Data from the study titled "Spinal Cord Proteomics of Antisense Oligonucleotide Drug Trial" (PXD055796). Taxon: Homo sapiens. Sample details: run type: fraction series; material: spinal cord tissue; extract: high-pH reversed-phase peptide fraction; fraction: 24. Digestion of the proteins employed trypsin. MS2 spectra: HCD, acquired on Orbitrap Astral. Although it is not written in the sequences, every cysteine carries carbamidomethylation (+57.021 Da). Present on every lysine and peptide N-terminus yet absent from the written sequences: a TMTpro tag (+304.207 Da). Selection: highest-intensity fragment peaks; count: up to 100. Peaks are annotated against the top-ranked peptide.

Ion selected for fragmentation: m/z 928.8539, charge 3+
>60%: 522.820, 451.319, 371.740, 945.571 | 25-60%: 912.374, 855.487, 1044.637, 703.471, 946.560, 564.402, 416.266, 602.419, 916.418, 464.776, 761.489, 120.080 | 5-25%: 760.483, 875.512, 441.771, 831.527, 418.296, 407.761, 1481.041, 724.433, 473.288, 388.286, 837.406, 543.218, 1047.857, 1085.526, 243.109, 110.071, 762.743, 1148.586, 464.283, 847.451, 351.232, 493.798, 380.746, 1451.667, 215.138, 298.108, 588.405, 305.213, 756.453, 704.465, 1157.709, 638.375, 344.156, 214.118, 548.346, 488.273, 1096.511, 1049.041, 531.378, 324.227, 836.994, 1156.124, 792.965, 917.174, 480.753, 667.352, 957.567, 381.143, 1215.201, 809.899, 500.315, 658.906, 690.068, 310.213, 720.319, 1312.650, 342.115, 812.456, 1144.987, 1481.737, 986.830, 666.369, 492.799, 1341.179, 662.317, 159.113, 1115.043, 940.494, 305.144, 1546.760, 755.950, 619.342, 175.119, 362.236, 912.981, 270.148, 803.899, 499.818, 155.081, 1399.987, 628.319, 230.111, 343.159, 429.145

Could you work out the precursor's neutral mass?
2783.540 Da, found by subtracting 1.00728 from the m/z and multiplying the difference by 3.

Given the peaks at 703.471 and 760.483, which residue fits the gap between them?
Spacing 57.012 -> glycine (G), residue mass 57.021.

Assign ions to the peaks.
451.319  y1
564.402  y2
724.433  y3
855.487  y4
1085.526  y6
628.319  y8++
1312.650  y9
418.296  b1
531.378  b2
602.419  b3
703.471  b4
760.483  b5
831.527  b6
945.571  b7
1044.637  b8
1157.709  b9
230.111  ATG internal
243.109  GAN internal
343.159  GGID internal
344.156  TGAN internal
305.213  cleaved tag

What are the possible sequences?
ILATGANVILTTGGIDDMCLK
Posterior probability: 99%